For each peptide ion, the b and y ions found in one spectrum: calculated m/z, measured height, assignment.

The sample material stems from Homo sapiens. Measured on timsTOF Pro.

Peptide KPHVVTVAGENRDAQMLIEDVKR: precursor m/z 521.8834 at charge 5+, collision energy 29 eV
281.179	49	b5++
363.214	30	b3
380.222	28	y6++
402.282	22	y3
436.764	81	y7++
445.266	32	b9++
462.282	60	b4
502.284	39	y8++
517.309	57	y4
561.351	4	b5
566.313	14	y9++
646.352	100	y5
662.398	72	b6
737.892	48	b14++
759.436	55	y6
761.467	32	b7
794.417	32	y13++
801.921	35	b15++
832.504	12	b8
858.939	26	y14++
867.441	29	b16++
872.520	32	y7
887.449	14	y15++
922.968	32	y16++
923.983	41	b17++
1003.560	24	y8
1202.656	26	y10

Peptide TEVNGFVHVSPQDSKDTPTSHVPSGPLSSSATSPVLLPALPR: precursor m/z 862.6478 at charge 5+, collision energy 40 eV
272.172	15	y2
277.176	37	y5++
333.719	45	y6++
385.256	34	y3
442.717	20	b8++
456.293	33	y4
488.321	32	y9++
501.230	22	b5
531.837	48	y10++
553.346	100	y5
648.299	5	b6
666.430	50	y6
747.367	15	b7
779.514	17	y7
870.913	24	b16++
878.582	41	y8
884.426	12	b8
975.635	56	y9
983.495	18	b9
1020.487	28	b19++
1062.667	18	y10
1064.003	24	b20++
1070.526	23	b10
1132.533	14	b21++
1163.715	26	y11
1182.067	18	b22++
1295.638	15	b12
1407.688	22	b27++
1410.665	10	b13

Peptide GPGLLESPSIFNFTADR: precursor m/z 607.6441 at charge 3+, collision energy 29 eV
212.103	82	b3
361.183	100	y3
362.175	94	y6++
462.231	94	y4
567.314	68	b6
584.293	85	y10++
609.299	34	y5
654.346	67	b7
723.342	62	y6
838.430	68	b9
870.410	22	y7
951.515	40	b10
983.495	54	y8
1098.583	35	b11
1167.579	39	y10

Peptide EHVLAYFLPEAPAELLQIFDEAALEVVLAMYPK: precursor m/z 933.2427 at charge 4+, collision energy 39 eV
244.166	25	y2
407.229	18	y3
479.261	43	b4
535.787	86	b9++
538.269	35	y4
550.298	100	b5
609.307	48	y5
635.827	57	b11++
684.353	33	b12++
713.362	57	b6
722.391	63	y6
784.393	47	b14++
821.459	22	y7
840.935	48	b15++
860.430	39	b7
920.527	33	y8
961.507	90	b17++
973.514	56	b8
1018.049	52	b18++
1049.570	57	y9
1082.092	37	y19++
1162.654	39	y10
1230.658	17	y22++
1233.691	37	y11
1270.647	47	b11
1379.225	73	y25++

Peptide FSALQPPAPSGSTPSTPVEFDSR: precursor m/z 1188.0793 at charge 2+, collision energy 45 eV
419.229	83	b4
547.287	70	b5
653.289	100	y5
812.430	94	b8
849.410	64	y7
950.458	73	y8
1134.543	69	y10

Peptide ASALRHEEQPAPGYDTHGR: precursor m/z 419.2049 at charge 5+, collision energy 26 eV
318.682	31	b6++
369.199	32	y3
374.672	22	y6++
383.204	63	b7++
403.183	40	y7++
447.725	51	b8++
451.709	35	y8++
470.247	42	y4
499.299	42	b5
511.754	100	b9++
585.274	70	y5
636.358	22	b6
748.337	34	y6
765.400	24	b7
805.359	50	y7
894.443	61	b8
902.411	9	y8
1022.501	17	b9

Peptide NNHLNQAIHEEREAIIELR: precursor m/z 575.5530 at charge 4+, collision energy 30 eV
288.203	45	y2
361.172	83	b6++
366.152	38	b3
417.246	62	y3
479.236	54	b4
500.301	64	y8++
530.330	21	y4
564.822	48	y9++
593.279	30	b5
629.344	60	y10++
643.414	39	y5
697.873	100	y11++
714.451	37	y6
721.338	42	b6
754.415	49	y12++
789.934	43	y13++
792.375	29	b7
843.493	32	y7
905.459	13	b8
910.984	59	y15++
967.526	50	y16++
999.595	21	y8
1257.680	12	y10

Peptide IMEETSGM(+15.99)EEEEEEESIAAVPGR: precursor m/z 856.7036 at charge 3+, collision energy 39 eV
329.193	41	y3
374.174	22	b3
428.262	94	y4
499.299	59	y5
503.217	44	b4
570.336	100	y6
604.265	40	b5
683.420	50	y7
691.297	38	b6
770.452	44	y8
895.354	58	b8
899.495	38	y9
982.923	67	y18++
1028.537	27	y10
1153.439	38	b10
1282.481	46	b11
1411.524	32	b12
1540.567	25	b13

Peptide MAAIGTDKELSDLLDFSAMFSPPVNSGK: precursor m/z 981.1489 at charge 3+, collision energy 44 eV
504.278	25	y5
559.282	40	b11++
616.795	65	b12++
660.302	52	b7
698.383	89	y7
785.415	23	y8
787.393	57	b15++
917.440	6	b9
932.484	34	y9
1079.016	100	b20++
1573.778	53	b15

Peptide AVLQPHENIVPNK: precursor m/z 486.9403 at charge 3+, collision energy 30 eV
261.156	60	y2
358.208	100	y3
457.277	64	y4
475.756	87	y8++
524.283	57	y9++
644.854	90	y11++
813.446	38	y7
889.453	46	b8
950.505	66	y8
1047.558	53	y9

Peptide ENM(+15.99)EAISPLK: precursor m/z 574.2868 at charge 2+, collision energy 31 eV
244.093	40	b2
260.197	28	y2
357.250	53	y3
391.128	18	b3
444.282	100	y4
557.366	49	y5
591.208	29	b5
628.403	91	y6
704.292	29	b6
757.445	54	y7
904.481	51	y8
1018.524	13	y9

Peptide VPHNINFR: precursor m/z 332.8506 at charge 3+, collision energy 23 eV
322.187	80	y2
334.187	57	b3
436.230	47	y3
448.230	64	b4
549.314	100	y4
561.314	51	b5
663.357	86	y5
800.416	21	y6

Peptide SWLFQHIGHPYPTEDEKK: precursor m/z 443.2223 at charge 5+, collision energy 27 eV
274.119	61	b2
275.208	75	y2
387.203	57	b3
404.250	39	y3
519.277	25	y4
534.271	58	b4
622.301	51	y10++
648.320	100	y5
749.368	76	y6
846.420	68	y7
847.410	35	b14++

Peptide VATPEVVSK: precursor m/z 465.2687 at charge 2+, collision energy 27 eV
234.145	39	y2
272.160	36	b3
333.213	69	y3
432.282	76	y4
498.256	18	b5
561.324	54	y5
597.324	5	b6
658.377	100	y6
759.425	46	y7
830.462	43	y8